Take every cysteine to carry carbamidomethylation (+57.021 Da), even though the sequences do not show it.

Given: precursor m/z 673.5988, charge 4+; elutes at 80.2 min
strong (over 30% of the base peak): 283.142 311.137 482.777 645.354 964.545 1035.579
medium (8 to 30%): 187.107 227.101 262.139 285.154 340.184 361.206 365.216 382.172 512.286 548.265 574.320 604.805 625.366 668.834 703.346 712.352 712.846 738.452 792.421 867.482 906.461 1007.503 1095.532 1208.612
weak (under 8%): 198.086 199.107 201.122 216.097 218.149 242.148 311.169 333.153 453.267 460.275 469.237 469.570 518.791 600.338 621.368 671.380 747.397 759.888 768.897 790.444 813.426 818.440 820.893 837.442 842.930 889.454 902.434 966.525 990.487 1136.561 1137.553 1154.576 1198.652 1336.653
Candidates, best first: {"LKHELTDEELQSLFTNFANVVDK as its M+1 isotope": 0.90}
Elemental formula: C120H188N30O40
Theoretical neutral mass: 2689.3599 Da
Share of listed intensity explained: 36%
Source protein: Afamin (AFM, P43652)
Location: 557-579
Species: Homo sapiens
Precursor neutral mass: 2690.366 Da (M+1 peak)
Order taken from the database: L1-L5, T6-D7, D22-K23
Marked peaks:
| m/z | ion |
|---|---|
| 262.14 | y2 |
| 285.15 | internal ANV |
| 333.15 | internal NFA |
| 361.21 | y3 |
| 460.28 | y4 |
| 548.27 | b9++ |
| 574.32 | y5 |
| 604.81 | b10++ |
| 621.37 | b5 |
| 645.35 | y6 |
| 668.83 | b11++ |
| 703.35 | b12-H2O++ |
| 712.35 | b12++ |
| 759.89 | b13-H2O++ |
| 768.90 | b13++ |
| 792.42 | y7 |
| 837.44 | b7 |
| 906.46 | y8 |
| 990.49 | y9-NH3 |
| 1007.50 | y9 |
| 1095.53 | b9 |
| 1136.56 | y10-H2O |
| 1137.55 | y10-NH3 |
| 1154.58 | y10 |
| 1208.61 | b10 |
| 1336.65 | b11 |

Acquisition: The sample was obtained from Homo sapiens. Cleaved with trypsin. Note that fragmentation was by HCD.